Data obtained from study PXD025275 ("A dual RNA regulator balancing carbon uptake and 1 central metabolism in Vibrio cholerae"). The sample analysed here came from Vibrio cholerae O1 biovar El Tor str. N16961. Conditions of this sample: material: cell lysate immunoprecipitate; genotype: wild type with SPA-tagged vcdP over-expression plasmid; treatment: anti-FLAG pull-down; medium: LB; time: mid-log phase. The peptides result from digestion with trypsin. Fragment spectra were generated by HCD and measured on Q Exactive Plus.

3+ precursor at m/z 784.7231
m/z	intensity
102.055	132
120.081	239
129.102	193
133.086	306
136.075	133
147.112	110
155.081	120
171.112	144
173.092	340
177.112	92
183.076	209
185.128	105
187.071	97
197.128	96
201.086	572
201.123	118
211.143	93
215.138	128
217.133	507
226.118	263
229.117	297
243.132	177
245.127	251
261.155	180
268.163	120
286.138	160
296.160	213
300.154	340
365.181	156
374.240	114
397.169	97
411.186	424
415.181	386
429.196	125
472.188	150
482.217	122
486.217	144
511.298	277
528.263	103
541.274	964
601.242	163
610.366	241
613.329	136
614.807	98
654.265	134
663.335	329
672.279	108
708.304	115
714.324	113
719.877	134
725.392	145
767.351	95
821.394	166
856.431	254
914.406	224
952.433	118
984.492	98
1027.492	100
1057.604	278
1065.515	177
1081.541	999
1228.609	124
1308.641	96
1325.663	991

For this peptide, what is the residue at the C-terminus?
Lysine, K.

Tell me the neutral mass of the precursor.
2351.147 Da, from (m/z − 1.00728) × 3.

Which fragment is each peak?
- y1, 147.112
- y2, 261.155
- y3, 374.240
- y4, 511.298
- y5, 610.366
- y6, 725.392
- y7, 856.431
- y8, 984.492
- y9, 1081.541
- y9^2+, 541.274
- y10, 1228.609
- y10^2+, 614.807
- y11, 1325.663
- y11^2+, 663.335
- y12^2+, 719.877
- b2, 201.086
- b4, 429.196
- b7, 672.279
- b9, 914.406
- b10, 1027.492
- y1-18, 129.102
- y11-17, 1308.641
- b2-18, 183.076
- b3-18, 296.160
- b4-18, 411.186
- b7-18, 654.265
- b8-18, 767.351
- a1, 102.055
- a2, 173.092
- int(GI), 171.112
- int(AL), 185.128
- int(DA), 187.071
- int(LD-28), 201.123
- int(IP), 211.143
- int(IE-28), 215.138
- int(PF-28), 217.133
- int(PQ), 226.118
- int(LD), 229.117
- int(IE), 243.132
- int(PF), 245.127
- int(N[Deamidated]GI), 286.138
- int(ALD), 300.154
- int(LDAN[Deamidated]), 415.181
- immonium F, 120.081

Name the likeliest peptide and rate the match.
EALDAN[Deamidated]GIEIPFPQMDVHLNK
Posterior probability: 95%

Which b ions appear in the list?
b2, b4, b7, b9 and b10.

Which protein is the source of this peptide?
Small-conductance mechanosensitive channel (VC_0480, Q9KUN5), residues 265 to 285.

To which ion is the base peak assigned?
The ion at m/z 1081.541 is y9, corresponding to the last 9 residues (PQMDVHLNK), charge 1+.